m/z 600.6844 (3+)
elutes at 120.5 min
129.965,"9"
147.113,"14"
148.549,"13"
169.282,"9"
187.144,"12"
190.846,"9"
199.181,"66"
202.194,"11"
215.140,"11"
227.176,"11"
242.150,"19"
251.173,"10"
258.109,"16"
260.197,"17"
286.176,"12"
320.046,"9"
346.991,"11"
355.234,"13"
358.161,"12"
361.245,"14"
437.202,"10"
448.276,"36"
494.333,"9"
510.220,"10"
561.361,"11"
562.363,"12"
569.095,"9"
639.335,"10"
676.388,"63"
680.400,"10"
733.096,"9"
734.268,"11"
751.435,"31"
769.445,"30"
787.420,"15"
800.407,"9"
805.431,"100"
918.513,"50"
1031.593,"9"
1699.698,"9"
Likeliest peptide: LLQETLALIEDLSTLK
Certainty: very high, 99%
Calculated monoisotopic mass: 1799.0292 Da; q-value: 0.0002; Neutral mass: 1799.031 Da
Labelled peaks: 147.113 [y1], 187.144 [int(TL-CO)], 199.181 [a2], 215.140 [int(TL)], 227.176 [b2], 242.150 [int(LQ)], 258.109 [int(QE)], 260.197 [y2], 286.176 [int(TLA)], 355.234 [b3], 358.161 [int(IED)], 361.245 [y3], 448.276 [y4], 561.361 [y5], 676.388 [y6], 680.400 [b6-H2O], 751.435 [b7-H2O], 769.445 [b7], 787.420 [y7-H2O], 805.431 [y7], 918.513 [y8], 1031.593 [y9]

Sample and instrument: Proteolysis was carried out with trypsin. The experiment used Q Exactive as its mass spectrometer.